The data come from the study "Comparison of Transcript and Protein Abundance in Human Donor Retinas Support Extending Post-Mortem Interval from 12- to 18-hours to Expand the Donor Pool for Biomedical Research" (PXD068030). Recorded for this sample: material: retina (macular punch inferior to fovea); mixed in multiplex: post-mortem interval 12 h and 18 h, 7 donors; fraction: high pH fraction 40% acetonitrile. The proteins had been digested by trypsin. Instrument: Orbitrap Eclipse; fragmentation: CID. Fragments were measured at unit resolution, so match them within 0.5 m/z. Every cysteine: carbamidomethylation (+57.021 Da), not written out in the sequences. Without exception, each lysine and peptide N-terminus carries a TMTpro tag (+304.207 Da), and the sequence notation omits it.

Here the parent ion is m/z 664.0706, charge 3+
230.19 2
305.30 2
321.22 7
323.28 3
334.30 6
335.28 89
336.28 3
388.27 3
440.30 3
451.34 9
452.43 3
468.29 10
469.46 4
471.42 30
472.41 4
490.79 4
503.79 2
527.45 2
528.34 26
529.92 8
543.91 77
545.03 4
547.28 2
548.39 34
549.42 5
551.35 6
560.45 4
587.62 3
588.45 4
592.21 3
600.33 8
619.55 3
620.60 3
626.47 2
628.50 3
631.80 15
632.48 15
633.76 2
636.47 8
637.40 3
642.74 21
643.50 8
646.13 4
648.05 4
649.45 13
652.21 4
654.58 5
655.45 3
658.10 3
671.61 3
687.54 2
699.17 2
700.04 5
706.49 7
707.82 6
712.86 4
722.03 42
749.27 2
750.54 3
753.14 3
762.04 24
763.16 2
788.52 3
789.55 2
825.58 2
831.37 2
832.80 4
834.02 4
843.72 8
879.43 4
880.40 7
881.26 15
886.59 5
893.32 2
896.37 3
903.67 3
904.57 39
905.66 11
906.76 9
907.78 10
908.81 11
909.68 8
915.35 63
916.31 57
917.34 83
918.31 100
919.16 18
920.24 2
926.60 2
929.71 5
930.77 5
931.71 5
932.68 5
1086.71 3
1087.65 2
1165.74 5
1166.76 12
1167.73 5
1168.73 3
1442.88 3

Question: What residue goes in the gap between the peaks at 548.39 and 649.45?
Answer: The observed gap, 101.06, agrees with the residue mass of threonine (T), 101.05.

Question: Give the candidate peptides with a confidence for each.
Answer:
1. YWKPTGTPK [high]

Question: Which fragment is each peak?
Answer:
| m/z | ion |
|---|---|
| 440.30 | a1 |
| 451.34 | y1 |
| 452.43 | y1 M+1 |
| 468.29 | b1 |
| 469.46 | b1 M+1 |
| 543.91 | b3^2 |
| 548.39 | y2 |
| 549.42 | y2 M+1 |
| 626.47 | a2 |
| 632.48 | y3-NH3 |
| 642.74 | b5^2 |
| 649.45 | y3 |
| 671.61 | b6^2 |
| 706.49 | y4 |
| 722.03 | b7^2 |
| 886.59 | y6-H2O |
| 904.57 | y6 |
| 905.66 | y6 M+1 |
| 1086.71 | b3 |
| 1087.65 | b3 M+1 |
| 1165.74 | b4-H2O |
| 1442.88 | b7 |

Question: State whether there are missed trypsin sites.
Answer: Missed sites: 0.

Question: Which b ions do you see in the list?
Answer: b1, b3, b5, b6 and b7.

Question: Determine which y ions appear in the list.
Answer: y1, y2, y3, y4 and y6.

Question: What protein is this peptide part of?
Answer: Monoglyceride lipase (MGLL, Q99685), residues 34 to 42.